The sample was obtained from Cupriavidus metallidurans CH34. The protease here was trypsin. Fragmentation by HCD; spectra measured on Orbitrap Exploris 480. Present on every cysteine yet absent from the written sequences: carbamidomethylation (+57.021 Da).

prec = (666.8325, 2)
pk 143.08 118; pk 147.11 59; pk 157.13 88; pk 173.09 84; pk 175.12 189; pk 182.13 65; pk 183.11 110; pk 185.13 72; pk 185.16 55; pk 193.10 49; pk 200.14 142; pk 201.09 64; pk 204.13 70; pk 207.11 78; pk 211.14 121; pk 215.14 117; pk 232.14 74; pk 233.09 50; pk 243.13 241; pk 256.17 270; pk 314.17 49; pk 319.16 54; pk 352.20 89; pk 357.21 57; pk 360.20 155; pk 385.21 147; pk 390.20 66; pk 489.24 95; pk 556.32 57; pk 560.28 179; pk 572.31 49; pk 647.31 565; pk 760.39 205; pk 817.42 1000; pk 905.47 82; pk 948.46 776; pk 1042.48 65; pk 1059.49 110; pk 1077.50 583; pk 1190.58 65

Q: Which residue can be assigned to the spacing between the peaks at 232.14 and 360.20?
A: The difference is 128.06, which corresponds to glutamine (Q), residue mass 128.06.

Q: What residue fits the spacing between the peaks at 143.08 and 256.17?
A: Gap 113.09: leucine or isoleucine (L/I), residue mass 113.08.

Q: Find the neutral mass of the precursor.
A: Subtract 1.00728 from the m/z and multiply the result by 2: 1331.650 Da.

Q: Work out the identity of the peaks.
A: {"b2": 143.08, "AI-CO internal": 157.13, "AE-CO internal": 173.09, "y1": 175.12, "AI internal": 185.13, "AE internal": 201.09, "IE-CO internal": 215.14, "y2": 232.14, "IE internal": 243.13, "b3": 256.17, "AIE internal": 314.17, "a4": 357.21, "y3": 360.20, "b4": 385.21, "y4": 489.24, "y5": 560.28, "y6": 647.31, "y7": 760.39, "y8": 817.42, "y9": 948.46, "y10-H2O": 1059.49, "y10": 1077.50, "y11": 1190.58}

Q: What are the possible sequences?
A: {"AAIEMGLSAEQGR": "high, 99%"}

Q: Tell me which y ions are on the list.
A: y1, y2, y3, y4, y5, y6, y7, y8, y9, y10 and y11.

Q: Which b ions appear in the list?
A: b2, b3 and b4.

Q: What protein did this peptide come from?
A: Pyrroline-5-carboxylate reductase (proC, Q1LJ65), residues 189 to 201.